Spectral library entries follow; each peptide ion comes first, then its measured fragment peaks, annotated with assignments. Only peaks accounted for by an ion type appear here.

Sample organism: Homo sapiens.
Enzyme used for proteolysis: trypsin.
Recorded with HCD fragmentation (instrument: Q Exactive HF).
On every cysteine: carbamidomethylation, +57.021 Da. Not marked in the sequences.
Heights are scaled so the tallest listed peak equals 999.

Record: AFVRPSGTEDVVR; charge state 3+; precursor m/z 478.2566
120.081	991	immonium F
157.097	166	int. PS-CO
158.092	64	y1-NH3
159.076	68	int. GT
175.118	401	y1
185.091	88	int. PS
191.118	607	a2
219.113	127	b2
256.177	86	y2-H2O
257.161	91	y2-NH3
274.187	879	y2
373.256	238	y3
488.281	226	y4
558.296	148	y10^2
598.823	196	y11-H2O^2
607.828	999	y11^2
617.326	131	y5
672.357	84	y12-H2O^2
681.362	286	y12^2
715.388	77	b7
775.395	154	y7
941.464	63	y9-H2O
959.478	183	y9
Confidence: 99%

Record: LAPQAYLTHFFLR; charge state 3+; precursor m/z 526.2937
120.081	999	immonium F
136.076	422	immonium Y
157.133	343	a2
175.119	335	y1
185.128	156	b2
297.155	107	int. APQ
360.202	78	y5^2
464.918	120	y11^3
465.253	179	y11^3 13C
548.799	72	y8^2
564.327	97	y4-H2O
582.342	212	y4
584.319	123	y9^2
639.836	144	y10-NH3^2
696.870	77	y11^2
719.401	106	y5
820.444	194	y6
933.525	98	y7
1096.585	93	y8
1167.626	89	y9
Confidence: 99%